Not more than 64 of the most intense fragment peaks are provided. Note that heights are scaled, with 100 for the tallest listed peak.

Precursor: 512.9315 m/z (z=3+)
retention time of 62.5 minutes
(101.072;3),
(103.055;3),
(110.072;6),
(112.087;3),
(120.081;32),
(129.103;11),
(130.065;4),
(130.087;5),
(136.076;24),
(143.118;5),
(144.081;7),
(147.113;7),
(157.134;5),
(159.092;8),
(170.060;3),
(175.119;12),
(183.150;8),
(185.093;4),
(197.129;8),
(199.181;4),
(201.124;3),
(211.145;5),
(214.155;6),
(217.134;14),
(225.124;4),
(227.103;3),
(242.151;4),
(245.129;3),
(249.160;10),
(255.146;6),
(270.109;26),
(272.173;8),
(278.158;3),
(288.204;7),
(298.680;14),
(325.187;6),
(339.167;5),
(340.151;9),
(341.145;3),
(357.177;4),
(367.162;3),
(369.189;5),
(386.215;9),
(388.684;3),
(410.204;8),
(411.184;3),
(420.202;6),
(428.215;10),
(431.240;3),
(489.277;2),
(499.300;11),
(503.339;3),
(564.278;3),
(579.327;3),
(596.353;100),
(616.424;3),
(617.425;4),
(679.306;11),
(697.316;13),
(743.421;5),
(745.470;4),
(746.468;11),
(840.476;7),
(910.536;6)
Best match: QIDAPGDPFPLNPR, 99%
Modified residues: none
Molecular formula: C69H105N19O21
Precursor mass error: -0.4 ppm
Explained intensity: 68%
Order not shown by the fragments: Q1-I2, P5-D7
Annotated peaks:
y5: 596.353
immonium F: 120.081
internal PGD: 270.109
y5++: 298.680
internal PF-CO: 217.134
b7: 697.316
y1: 175.119
b7-H2O: 679.306
y4: 499.300
b4: 428.215
b3-NH3: 340.151
y3: 386.215
y2: 272.173
b4-H2O: 410.204
internal PL-CO: 183.150
y7: 840.476
internal PLN: 325.187
a2: 214.155
y2-NH3: 255.146
y6: 743.421
internal PL: 211.145
b3-H2O: 339.167
y3-NH3: 369.189
b2-NH3: 225.124
b3: 357.177
b2: 242.151
internal DAPG: 341.145
internal PF: 245.129
internal PGDP: 367.162
a1: 101.072
b6-H2O: 564.278
b4-NH3: 411.184
y5-NH3: 579.327
immonium R-NH3: 112.087

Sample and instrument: The sample under study is from Homo sapiens. Conditions of this sample: material: kidney tissue; method: LC-MS/MS, Q Exactive HF. The enzyme used for digestion was trypsin. The spectra were recorded with HCD fragmentation.